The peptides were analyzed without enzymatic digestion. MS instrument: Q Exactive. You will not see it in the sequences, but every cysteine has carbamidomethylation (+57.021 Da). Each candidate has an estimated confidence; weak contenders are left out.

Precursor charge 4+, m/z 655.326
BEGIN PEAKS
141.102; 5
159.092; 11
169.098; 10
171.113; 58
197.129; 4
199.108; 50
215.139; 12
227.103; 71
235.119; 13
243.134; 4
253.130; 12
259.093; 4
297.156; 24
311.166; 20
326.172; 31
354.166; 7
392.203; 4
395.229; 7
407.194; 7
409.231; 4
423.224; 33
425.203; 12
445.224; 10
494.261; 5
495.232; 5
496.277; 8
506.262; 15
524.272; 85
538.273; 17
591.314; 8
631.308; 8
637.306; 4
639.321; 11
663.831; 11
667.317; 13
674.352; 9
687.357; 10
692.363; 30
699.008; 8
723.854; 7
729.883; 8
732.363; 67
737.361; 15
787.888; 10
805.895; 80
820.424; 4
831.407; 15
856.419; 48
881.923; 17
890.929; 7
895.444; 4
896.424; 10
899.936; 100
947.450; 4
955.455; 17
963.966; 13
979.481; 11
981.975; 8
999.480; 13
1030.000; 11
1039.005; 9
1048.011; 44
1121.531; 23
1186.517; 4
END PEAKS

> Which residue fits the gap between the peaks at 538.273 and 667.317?
The residue mass of glutamate (E) is 129.043, which matches the gap of 129.044.

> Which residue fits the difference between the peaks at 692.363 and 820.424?
The observed gap, 128.061, agrees with the residue mass of glutamine (Q), 128.059.

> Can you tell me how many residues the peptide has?
It contains 22 residues.

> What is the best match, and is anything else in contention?
TPPEVPAQSTFWRPQTQEERPH
Confidence: firm, 99%

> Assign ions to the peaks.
{"y_14(2+)": 899.936, "b_5": 524.272, "y_12(2+)": 805.895, "internal PE": 227.103, "y_11(2+)": 732.363, "a_2": 171.113, "b_2": 199.108, "y_13(2+)": 856.419, "y_17(2+)": 1048.011, "internal PPEV": 423.224, "internal PEV": 326.172, "b_7": 692.363, "internal PAQ": 297.156, "y_9": 1121.531, "y_15-17(2+)": 955.455, "y_4": 538.273, "b_5-18": 506.262, "y_15(2+)": 963.966, "y_16(2+)": 999.480, "y_5": 667.317, "y_2-18": 235.119, "y_2": 253.130, "b_4": 425.203, "y_10(2+)": 639.321, "imm. W": 159.092, "internal PA": 169.098, "y_7": 896.424, "b_7-18": 674.352, "y_17-18(2+)": 1039.005, "a_5": 496.277, "internal PPEVPA": 591.314, "y_17(3+)": 699.008, "b_4-18": 407.194, "y_11-17(2+)": 723.854, "y_14-18(2+)": 890.929, "internal PA-28": 141.102, "internal PEVPA": 494.261, "y_3-17": 392.203, "internal VP": 197.129, "internal EE": 259.093, "y_3": 409.231, "b_8": 820.424}

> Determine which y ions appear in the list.
y2, y3, y4, y5, y7, y9, y10, y11, y12, y13, y14, y15, y16 and y17.

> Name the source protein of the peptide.
Transmembrane protein C16orf54 homolog (Q8C708, Mus musculus), residues 142 to 163.

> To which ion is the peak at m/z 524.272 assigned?
m/z 524.272, ion b_5, the first 5 residues (TPPEV), charge 1+.